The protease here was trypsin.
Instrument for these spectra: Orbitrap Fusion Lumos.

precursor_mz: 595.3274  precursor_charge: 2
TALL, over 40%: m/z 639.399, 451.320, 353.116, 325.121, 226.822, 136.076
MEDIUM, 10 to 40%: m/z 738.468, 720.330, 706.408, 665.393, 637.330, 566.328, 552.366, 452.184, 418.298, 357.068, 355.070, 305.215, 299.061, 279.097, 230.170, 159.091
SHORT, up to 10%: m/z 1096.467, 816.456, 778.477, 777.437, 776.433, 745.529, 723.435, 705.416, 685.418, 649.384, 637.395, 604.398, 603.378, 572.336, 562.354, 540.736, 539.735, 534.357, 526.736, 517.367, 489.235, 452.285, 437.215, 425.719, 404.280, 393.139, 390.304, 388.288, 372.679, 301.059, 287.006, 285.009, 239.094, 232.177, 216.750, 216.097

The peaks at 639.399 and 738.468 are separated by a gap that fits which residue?
A difference of 99.069 is observed; it matches valine (V), residue mass 99.068.

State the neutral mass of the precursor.
The neutral mass is 1188.640 Da, from (m/z − 1.00728) × 2.

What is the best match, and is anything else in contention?
[Acetyl]-M[Oxidation]YVVSTK[TMTpro]
Conf.: 0.98

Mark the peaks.
y1 at 451.320; y2 at 552.366; y3 at 639.399; y4 at 738.468; b2 at 353.116; b3 at 452.184; y2-H2O at 534.357; a2 at 325.121; Y immonium at 136.076; tag ion at 305.215
Probable second peptide in the scan: [TMTpro]-FNVLASQPADFDR (3+, m/z 595.31): y3 at 437.215; b2 at 566.328; b3 at 665.393; y6 at 720.330; b4 at 778.477